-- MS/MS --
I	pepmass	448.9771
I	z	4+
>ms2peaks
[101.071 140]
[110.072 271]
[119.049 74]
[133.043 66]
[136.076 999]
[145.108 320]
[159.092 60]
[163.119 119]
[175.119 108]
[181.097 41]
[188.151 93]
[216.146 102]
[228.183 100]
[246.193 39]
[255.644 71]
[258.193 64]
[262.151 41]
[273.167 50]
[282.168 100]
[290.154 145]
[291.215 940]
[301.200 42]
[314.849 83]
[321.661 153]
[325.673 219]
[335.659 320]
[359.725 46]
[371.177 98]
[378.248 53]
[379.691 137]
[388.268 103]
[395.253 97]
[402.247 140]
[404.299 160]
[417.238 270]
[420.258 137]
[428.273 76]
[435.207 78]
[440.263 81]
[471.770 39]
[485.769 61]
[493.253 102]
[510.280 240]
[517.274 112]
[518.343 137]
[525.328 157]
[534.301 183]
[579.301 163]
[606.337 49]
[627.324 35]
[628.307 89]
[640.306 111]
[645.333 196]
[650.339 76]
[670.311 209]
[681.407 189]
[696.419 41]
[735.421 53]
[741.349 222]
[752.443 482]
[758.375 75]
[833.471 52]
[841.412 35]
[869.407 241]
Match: (itraq4)-HIDC(cam)AQVYQNEK(itraq4)
P(correct): 0.99
PTMs: an iTRAQ 4-plex tag on the N-terminus, carbamidomethylation on C4 and an iTRAQ 4-plex tag on K12; Molecular formula: C71[13C]6H121N21[15N]2O24S; Theoretical neutral mass: 1791.8818 Da; Precursor error: -1.4 ppm; Explained intensity: 56%; Cleavages seen: 9 of 11; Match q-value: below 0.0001; Order taken from the database: V7-Q9
Fragment assignments: 101.071 [Imm-Q], 110.072 [Imm-H], 133.043 [Imm-C(cam)], 136.076 [Imm-Y], 145.108 [intact tag], 255.644 [b3^2], 282.168 [b1], 291.215 [y1], 321.661 [y9^4], 335.659 [b4^2], 371.177 [b5^2], 395.253 [b2], 402.247 [y2-H2O], 420.258 [y2], 435.207 [b6^2], 510.280 [b3], 517.274 [y3-NH3], 534.301 [y3], 645.333 [y4-NH3], 670.311 [b4], 741.349 [b5], 841.412 [a6], 869.407 [b6]

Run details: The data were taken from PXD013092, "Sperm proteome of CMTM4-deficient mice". organism=Mus musculus. Sample details: material: sperm; itraq mix: Cmtm4 knockout and wild type. Protein cleavage by trypsin. Instrument = Q Exactive.